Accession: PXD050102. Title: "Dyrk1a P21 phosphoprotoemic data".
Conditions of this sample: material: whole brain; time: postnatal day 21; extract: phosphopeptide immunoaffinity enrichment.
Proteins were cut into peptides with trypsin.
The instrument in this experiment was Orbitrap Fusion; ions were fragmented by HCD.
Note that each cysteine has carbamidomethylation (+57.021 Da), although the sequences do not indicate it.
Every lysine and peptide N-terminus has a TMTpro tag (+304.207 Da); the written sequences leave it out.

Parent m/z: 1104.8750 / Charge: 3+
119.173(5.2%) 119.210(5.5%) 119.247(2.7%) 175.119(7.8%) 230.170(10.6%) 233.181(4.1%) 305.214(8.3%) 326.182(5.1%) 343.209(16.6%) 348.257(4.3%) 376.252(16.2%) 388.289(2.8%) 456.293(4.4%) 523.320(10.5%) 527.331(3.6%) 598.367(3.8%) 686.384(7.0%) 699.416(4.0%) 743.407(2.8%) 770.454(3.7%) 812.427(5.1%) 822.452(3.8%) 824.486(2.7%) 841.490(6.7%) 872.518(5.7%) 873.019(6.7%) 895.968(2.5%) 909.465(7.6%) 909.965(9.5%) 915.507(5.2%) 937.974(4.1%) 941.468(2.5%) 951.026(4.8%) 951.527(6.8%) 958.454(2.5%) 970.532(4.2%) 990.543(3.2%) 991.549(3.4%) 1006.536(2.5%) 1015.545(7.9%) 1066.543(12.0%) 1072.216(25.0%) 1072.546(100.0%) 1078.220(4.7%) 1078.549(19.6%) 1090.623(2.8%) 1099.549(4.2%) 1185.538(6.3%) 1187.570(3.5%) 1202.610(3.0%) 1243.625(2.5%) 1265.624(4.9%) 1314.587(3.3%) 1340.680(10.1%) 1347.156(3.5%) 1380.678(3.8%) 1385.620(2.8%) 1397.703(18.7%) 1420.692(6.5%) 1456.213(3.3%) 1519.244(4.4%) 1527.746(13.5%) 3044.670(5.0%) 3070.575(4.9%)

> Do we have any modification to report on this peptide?
Yep: phosphorylation on S5.

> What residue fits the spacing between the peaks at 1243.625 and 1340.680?
Peak-to-peak difference 97.055; matches proline (P), residue mass 97.053.

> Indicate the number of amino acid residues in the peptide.
The peptide is 26 residues long.

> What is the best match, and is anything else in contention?
AFYGS[Phospho]EEDEAKGPGSEEAATAALPAR
How sure: firm, 99%

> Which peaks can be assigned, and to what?
y1 (175.12); cleaved tag (305.21); y3-NH3 (326.18); y3 (343.21); a1 (348.26); b1 (376.25); y4 (456.29); b2 (523.32); y5 (527.33); y6 (598.37); b3 (686.38); y7 (699.42); b4 (743.41); y8 (770.45); b5-H3PO4 (812.43); y9 (841.49); b11-H3PO4 2+ (909.47); b11-H3PO4 2+ 13C (909.97); y16 2+ (915.51); b12-H3PO4 2+ (937.97); b6-H3PO4 (941.47); y17 2+ (951.03); y17 2+ 13C (951.53); b11 2+ (958.45); y10 (970.53); y18-H2O 2+ (1006.54); y18 2+ (1015.55); precursor-H3PO4 3+ (1072.22); b8-H3PO4 (1185.54); b17-H3PO4 2+ (1187.57); y13 (1243.63); b9-H3PO4 (1314.59); y14 (1340.68); y15-NH3 (1380.68); b10-H3PO4 (1385.62); y15 (1397.70)